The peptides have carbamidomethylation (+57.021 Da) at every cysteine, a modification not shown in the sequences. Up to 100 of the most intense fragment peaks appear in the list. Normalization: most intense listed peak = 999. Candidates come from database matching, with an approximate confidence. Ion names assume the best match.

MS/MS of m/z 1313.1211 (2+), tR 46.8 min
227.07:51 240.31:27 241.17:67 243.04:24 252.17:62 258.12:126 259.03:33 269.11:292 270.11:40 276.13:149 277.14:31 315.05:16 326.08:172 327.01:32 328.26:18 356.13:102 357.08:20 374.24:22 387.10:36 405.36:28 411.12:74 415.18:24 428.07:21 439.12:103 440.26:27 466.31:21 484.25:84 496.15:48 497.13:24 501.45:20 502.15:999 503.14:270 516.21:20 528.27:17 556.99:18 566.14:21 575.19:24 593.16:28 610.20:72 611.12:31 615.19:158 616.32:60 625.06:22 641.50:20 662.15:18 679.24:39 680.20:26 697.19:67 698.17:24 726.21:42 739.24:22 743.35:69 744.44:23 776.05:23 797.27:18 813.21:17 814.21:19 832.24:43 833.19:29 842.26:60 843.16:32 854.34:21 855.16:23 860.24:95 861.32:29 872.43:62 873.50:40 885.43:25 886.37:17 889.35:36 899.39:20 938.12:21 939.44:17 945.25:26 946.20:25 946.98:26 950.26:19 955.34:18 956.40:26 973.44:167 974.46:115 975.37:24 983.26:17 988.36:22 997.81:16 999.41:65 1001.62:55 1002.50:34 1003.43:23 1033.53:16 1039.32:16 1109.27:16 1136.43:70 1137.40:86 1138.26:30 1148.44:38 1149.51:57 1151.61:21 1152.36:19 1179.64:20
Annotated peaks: 502.15 = y(4), 269.11 = b(2), 503.14 = y(4) iso1, 326.08 = b(3), 973.44 = b(9), 615.19 = y(5), 276.13 = y(2), 258.12 = y(2)-18, 974.46 = b(9) iso1, 439.12 = b(4), 860.24 = b(8), 484.25 = y(4)-18, 411.12 = a(4), 610.20 = b(6), 1136.43 = b(10), 743.35 = y(6), 697.19 = b(7), 872.43 = y(7), 842.26 = b(8)-18, 616.32 = y(5) iso1, 496.15 = b(5), 832.24 = a(8), 873.50 = y(7) iso1, 679.24 = b(7)-18, 1148.44 = y(9), 387.10 = y(3)-18, 843.16 = b(8)-18 iso1, 611.12 = b(6) iso1, 861.32 = b(8) iso1, 593.16 = b(6)-17, 440.26 = b(4) iso1, 956.40 = b(9)-17, 698.17 = b(7) iso1, 744.44 = y(6) iso1, 854.34 = y(7)-18
Interpretation: MHGLGNSYIYVNQFEEQLPEEK
ID confidence: 0.99
Elemental formula: C117H173N29O38S | Explained intensity: 67% | Measured neutral mass: 2624.228 Da | Order not shown by the fragments: M1-H2, V11-Q13, F14-E15, P19-E20, E21-K22

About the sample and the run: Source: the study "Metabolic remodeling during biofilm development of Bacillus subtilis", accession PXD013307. The sample originates from Bacillus subtilis subsp. subtilis NCIB 3610 = ATCC 6051 = DSM 10. Conditions of this sample: strain: NCIB 3610; material: pellicle biofilm cells; time: 32 h. Enzyme: trypsin. Dissociation method: HCD. Low-resolution MS/MS; allow 0.5 m/z on fragment masses.